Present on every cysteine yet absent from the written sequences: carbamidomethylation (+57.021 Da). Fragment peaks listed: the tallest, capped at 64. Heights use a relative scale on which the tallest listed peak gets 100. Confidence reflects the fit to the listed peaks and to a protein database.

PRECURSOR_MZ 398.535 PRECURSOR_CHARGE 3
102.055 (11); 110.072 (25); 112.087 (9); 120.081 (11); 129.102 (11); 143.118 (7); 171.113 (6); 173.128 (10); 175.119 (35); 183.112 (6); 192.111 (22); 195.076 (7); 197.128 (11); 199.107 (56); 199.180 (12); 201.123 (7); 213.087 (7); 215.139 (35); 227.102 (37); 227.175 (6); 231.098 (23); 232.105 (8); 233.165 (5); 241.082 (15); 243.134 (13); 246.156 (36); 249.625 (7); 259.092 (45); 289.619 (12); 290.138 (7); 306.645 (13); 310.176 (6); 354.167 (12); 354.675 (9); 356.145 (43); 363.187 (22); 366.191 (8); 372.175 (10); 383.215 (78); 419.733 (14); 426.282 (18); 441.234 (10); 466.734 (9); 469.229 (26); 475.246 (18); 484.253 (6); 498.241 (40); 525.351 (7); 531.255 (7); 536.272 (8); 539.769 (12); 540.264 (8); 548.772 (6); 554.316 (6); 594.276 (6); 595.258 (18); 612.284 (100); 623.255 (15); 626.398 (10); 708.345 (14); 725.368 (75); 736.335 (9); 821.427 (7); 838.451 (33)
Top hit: PEELLNDHAR
Confidence: almost certain, 99%
Calculated monoisotopic mass: 1192.5836 Da
Measured neutral mass: 1192.583 Da
Termini: one end was not made by the enzyme
Stretches of unproven order: none
Assignments:
* 102.055 = imm E
* 110.072 = imm H
* 112.087 = imm R-NH3
* 175.119 = y_1+
* 192.111 = y_3++
* 199.107 = a_2+
* 199.180 = internal-LL-CO
* 215.139 = internal-EL-CO
* 227.102 = b_2+
* 227.175 = internal-LL
* 231.098 = internal-EE-CO
* 241.082 = internal-EE-H2O
* 243.134 = internal-EL
* 246.156 = y_2+
* 249.625 = y_4++
* 259.092 = internal-EE
* 306.645 = y_5++
* 354.167 = internal-EEL-H2O
* 354.675 = y_6-NH3++
* 356.145 = b_3+
* 363.187 = y_6++
* 366.191 = y_3-NH3+
* 372.175 = internal-EEL
* 383.215 = y_3+
* 419.733 = y_7++
* 441.234 = a_4+
* 469.229 = b_4+
* 475.246 = y_8-H2O++
* 484.253 = y_8++
* 498.241 = y_4+
* 539.769 = y_9-H2O++
* 540.264 = y_9-NH3++
* 548.772 = y_9++
* 594.276 = y_5-H2O+
* 595.258 = y_5-NH3+
* 612.284 = y_5+
* 708.345 = y_6-NH3+
* 725.368 = y_6+
* 821.427 = y_7-NH3+
* 838.451 = y_7+

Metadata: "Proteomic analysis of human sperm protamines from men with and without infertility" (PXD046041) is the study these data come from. Taxon: Homo sapiens. Protease used: trypsin. MS used: Orbitrap Fusion Lumos.